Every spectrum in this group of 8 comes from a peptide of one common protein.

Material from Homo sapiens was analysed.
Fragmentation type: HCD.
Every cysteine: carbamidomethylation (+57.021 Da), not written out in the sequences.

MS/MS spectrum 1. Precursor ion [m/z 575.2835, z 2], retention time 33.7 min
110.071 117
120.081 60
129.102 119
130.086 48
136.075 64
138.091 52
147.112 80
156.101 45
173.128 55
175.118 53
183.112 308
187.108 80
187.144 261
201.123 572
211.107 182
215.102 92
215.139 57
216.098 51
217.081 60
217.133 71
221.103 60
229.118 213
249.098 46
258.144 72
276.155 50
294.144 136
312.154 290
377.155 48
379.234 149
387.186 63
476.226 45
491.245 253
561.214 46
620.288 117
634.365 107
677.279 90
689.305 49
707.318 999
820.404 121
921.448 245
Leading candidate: EVTISESQEK (prob. 0.99)
Matched peaks:
129.10,y1-H2O
130.09,y1-NH3
147.11,y1
187.14,int TI-CO
201.12,a2
211.11,b2-H2O
215.14,int TI
216.10,int SQ
217.08,int SE
229.12,b2
258.14,y2-H2O
276.16,y2
312.15,b3-H2O
387.19,y3-NH3
491.25,y4
620.29,y5
689.31,y6-H2O
707.32,y6
820.40,y7
921.45,y8

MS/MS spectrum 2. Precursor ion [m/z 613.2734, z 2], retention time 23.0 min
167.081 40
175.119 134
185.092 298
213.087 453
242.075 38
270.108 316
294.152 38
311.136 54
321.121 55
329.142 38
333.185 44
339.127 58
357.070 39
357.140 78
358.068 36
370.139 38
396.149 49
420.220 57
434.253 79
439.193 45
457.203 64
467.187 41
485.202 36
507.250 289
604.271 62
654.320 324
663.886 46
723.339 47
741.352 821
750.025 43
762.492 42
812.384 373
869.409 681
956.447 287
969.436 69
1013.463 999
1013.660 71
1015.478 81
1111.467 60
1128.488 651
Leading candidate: PDGSGASFSSSAR (prob. 0.99)
Matched peaks:
175.12,y1
185.09,a2
213.09,b2
270.11,b3
329.14,a4
333.19,y3
339.13,b4-H2O
357.14,b4
396.15,b5-H2O
420.22,y4
457.20,a6
467.19,b6-H2O
485.20,b6
507.25,y5
604.27,parent-H2O(2+)
654.32,y6
723.34,y7-H2O
741.35,y7
812.38,y8
869.41,y9
956.45,y10
1013.46,y11
1111.47,y12-NH3
1128.49,y12

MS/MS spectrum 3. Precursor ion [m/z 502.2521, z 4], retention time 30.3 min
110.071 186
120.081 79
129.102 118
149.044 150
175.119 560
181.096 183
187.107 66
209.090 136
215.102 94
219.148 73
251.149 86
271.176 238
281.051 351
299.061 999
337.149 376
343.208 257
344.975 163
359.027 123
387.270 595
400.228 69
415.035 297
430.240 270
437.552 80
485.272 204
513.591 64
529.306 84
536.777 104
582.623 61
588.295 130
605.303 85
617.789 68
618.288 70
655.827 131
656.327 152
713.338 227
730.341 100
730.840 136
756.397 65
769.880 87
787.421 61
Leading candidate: EPQLLDTHREEEVSPAR (prob. 0.99)
Matched peaks:
110.07,immonium H
175.12,y1
209.09,b2-H2O
337.15,b3-H2O
343.21,y3
430.24,y4
437.55,y11(3+)
513.59,y13(3+)
529.31,y5
536.78,y9(2+)
605.30,y10(2+)
655.83,y11(2+)
656.33,y11(2+) 13C
713.34,y12(2+)
730.34,b12-H2O(2+)
730.84,b12-NH3(2+)
769.88,y13(2+)

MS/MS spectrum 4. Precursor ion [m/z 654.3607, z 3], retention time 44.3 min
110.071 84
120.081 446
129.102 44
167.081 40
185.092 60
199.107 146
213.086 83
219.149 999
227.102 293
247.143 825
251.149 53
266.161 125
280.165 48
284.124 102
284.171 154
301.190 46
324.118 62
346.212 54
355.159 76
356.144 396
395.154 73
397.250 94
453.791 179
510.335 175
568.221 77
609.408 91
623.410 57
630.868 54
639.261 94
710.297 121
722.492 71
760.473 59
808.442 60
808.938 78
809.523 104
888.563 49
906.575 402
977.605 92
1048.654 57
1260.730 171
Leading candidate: FVVPEEPDAAPSLVLIHK (prob. 0.99)
Matched peaks:
110.07,immonium H
120.08,immonium F
129.10,y1-H2O
167.08,int PS-H2O
185.09,int PS
199.11,int PE-CO
213.09,int PD
219.15,a2
227.10,int PE
247.14,b2
251.15,int IH
266.16,y2-H2O
284.12,int PDA
284.17,y2
346.21,b3
355.16,int PDAA
356.14,int PEE
397.25,y3
453.79,y8(2+)
510.34,y4
568.22,int PEEPD
609.41,y5
623.41,int PSLVLI
630.87,y12(2+)
639.26,int PEEPDA
722.49,y6
808.44,y15(2+)
808.94,y15(2+) 13C
809.52,y7
888.56,y8-H2O
906.58,y8
977.61,y9
1048.65,y10
1260.73,y12

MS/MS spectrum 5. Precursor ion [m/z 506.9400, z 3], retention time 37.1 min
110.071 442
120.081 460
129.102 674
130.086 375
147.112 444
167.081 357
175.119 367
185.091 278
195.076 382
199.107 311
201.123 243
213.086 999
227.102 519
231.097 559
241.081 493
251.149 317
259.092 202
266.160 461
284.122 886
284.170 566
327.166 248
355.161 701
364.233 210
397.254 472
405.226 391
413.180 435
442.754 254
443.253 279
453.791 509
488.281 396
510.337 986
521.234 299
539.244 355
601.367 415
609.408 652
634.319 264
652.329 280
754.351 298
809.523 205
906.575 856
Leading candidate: EEPDAAPSLVLIHK (prob. 0.99)
Matched peaks:
110.07,immonium H
129.10,y1-H2O
130.09,y1-NH3
147.11,y1
231.10,a2
241.08,b2-H2O
259.09,b2
266.16,y2-H2O
284.12,int PDA
284.17,y2
327.17,int AAPS
355.16,int PDAA
364.23,int LIH
397.25,y3
453.79,y8(2+)
510.34,y4
539.24,int PDAAPS
609.41,y5
809.52,y7
906.58,y8

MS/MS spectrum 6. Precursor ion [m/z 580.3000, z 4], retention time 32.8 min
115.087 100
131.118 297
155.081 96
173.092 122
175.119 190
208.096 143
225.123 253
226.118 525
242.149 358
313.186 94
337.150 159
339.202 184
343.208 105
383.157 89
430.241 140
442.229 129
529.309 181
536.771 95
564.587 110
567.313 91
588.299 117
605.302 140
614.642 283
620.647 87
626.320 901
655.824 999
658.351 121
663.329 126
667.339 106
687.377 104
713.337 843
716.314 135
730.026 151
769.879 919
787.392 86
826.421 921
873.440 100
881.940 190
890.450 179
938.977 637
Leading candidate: LQAEPQLLDTHREEEVSPAR (prob. 0.90)
Matched peaks:
175.12,y1
225.12,b2-NH3
226.12,int PQ
242.15,b2
313.19,b3
339.20,int PQL
343.21,y3
430.24,y4
442.23,b4
529.31,y5
536.77,y9(2+)
567.31,int PQLLD
605.30,y10(2+)
626.32,y16(3+)
655.82,y11(2+)
658.35,y6
667.34,b6
713.34,y12(2+)
769.88,y13(2+)
787.39,y7
826.42,y14(2+)
881.94,y15-NH3(2+)
890.45,y15(2+)
938.98,y16(2+)

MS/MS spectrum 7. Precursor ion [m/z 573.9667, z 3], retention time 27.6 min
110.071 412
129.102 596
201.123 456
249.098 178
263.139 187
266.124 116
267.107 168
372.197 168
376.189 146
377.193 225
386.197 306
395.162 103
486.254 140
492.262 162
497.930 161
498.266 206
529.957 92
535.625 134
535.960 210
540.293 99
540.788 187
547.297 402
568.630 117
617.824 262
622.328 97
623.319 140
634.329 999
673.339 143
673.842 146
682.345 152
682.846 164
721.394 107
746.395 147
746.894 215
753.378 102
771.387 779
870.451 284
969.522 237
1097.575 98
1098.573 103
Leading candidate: DLKEHQVVHSGARPF (prob. 0.99)
Matched peaks:
110.07,immonium H
201.12,a2
249.10,int EH-H2O
263.14,y2
266.12,int HQ
267.11,int EH
372.20,int SGAR
376.19,b6(2+)
377.19,y7-H2O(2+)
386.20,y7(2+)
486.25,b4
497.93,y13(3+)
498.27,y13(3+) 13C
535.63,y14(3+)
535.96,y14(3+) 13C
540.29,y10-H2O(2+)
547.30,y5
617.82,y11(2+)
623.32,b5
634.33,y6
673.34,y12-H2O(2+)
673.84,y12-H2O(2+) 13C
682.35,y12(2+)
682.85,y12(2+) 13C
746.40,y13(2+)
746.89,y13(2+) 13C
753.38,y7-H2O
771.39,y7
870.45,y8
969.52,y9
1097.58,y10
1098.57,y10 13C

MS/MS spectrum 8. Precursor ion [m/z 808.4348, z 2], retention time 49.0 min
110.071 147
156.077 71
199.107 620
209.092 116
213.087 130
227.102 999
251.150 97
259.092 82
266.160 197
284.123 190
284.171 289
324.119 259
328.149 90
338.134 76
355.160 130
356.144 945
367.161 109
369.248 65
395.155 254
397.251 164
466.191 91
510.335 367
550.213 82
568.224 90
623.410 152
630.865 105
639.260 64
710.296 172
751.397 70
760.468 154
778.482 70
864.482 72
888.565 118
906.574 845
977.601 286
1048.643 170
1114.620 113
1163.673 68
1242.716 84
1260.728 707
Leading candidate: PEEPDAAPSLVLIHK (prob. 0.99)
Matched peaks:
110.07,immonium H
199.11,a2
209.09,b2-H2O
213.09,int PD
227.10,b2
251.15,int IH
259.09,int EE
266.16,y2-H2O
284.12,int PDA
284.17,y2
328.15,a3
338.13,b3-H2O
355.16,int PDAA
356.14,b3
397.25,y3
510.34,y4
550.21,b5-H2O
568.22,b5
623.41,int PSLVLI
630.87,y12(2+)
639.26,b6
710.30,b7
751.40,y14-NH3(2+)
888.57,y8-H2O
906.57,y8
1048.64,y10
1163.67,y11
1242.72,y12-H2O
1260.73,y12

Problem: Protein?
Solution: Zinc finger protein 408 (ZNF408, Q9H9D4).

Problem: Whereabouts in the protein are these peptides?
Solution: PDGSGASFSSSAR (285-297), DLKEHQVVHSGARPF (423-437), LQAEPQLLDTHREEEVSPAR (652-671), EPQLLDTHREEEVSPAR (655-671), EVTISESQEK (675-684), FVVPEEPDAAPSLVLIHK (686-703), PEEPDAAPSLVLIHK (689-703), EEPDAAPSLVLIHK (690-703).

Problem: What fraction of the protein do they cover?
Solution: 76 of its 720 residues (11%).